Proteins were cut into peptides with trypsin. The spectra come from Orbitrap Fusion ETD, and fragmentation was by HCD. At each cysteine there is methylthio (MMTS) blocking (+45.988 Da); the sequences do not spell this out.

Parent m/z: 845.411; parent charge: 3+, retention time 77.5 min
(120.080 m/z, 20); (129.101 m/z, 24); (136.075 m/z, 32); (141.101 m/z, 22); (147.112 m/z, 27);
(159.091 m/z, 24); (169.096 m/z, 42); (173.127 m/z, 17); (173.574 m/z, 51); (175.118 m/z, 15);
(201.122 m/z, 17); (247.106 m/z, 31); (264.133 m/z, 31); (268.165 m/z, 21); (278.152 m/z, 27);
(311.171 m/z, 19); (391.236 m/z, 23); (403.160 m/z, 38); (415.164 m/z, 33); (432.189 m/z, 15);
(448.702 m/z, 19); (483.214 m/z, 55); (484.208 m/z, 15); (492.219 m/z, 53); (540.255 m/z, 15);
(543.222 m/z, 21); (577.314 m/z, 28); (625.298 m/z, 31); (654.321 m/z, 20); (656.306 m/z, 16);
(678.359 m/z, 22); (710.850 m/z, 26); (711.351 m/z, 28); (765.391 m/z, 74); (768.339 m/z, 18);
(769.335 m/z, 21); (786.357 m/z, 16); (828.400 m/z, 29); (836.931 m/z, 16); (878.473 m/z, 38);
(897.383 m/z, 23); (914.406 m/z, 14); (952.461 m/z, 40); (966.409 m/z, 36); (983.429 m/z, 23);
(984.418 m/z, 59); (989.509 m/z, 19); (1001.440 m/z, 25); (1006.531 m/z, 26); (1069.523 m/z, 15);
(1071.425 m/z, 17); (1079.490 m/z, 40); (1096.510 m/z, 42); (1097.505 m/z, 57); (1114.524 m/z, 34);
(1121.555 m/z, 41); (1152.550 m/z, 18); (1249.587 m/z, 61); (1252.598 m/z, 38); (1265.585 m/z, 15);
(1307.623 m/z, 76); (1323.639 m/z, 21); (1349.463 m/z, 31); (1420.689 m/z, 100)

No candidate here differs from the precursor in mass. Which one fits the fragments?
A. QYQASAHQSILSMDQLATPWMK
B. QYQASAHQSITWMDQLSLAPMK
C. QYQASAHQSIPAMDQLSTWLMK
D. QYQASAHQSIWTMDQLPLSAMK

Answer: C

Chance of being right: 0.99
Fragment matches: [(129.101, "y1-H2O+"), (136.075, "Y immonium"), (141.101, "PA-CO internal"), (147.112, "y1+"), (159.091, "W immonium"), (169.096, "PA internal"), (173.127, "SI-CO internal"), (201.122, "SI internal"), (264.133, "a2+"), (278.152, "y2+"), (391.236, "y3+"), (403.160, "b3-NH3+"), (415.164, "PAMD internal"), (448.702, "b8-H2O++"), (492.219, "b9-H2O++"), (543.222, "PAMDQ internal"), (577.314, "y4+"), (656.306, "PAMDQL internal"), (678.359, "y5+"), (710.850, "y12++"), (711.351, "y12++ isotope"), (765.391, "y6+"), (768.339, "b7-H2O+"), (786.357, "b7+"), (878.473, "y7+"), (897.383, "b8-NH3+"), (914.406, "b8+"), (983.429, "b9-H2O+"), (984.418, "b9-NH3+"), (989.509, "y8-NH3+"), (1001.440, "b9+"), (1006.531, "y8+"), (1096.510, "b10-H2O+"), (1097.505, "b10-NH3+"), (1114.524, "b10+"), (1121.555, "y9+"), (1252.598, "y10+"), (1265.585, "b12-NH3+"), (1323.639, "y11+"), (1420.689, "y12+")]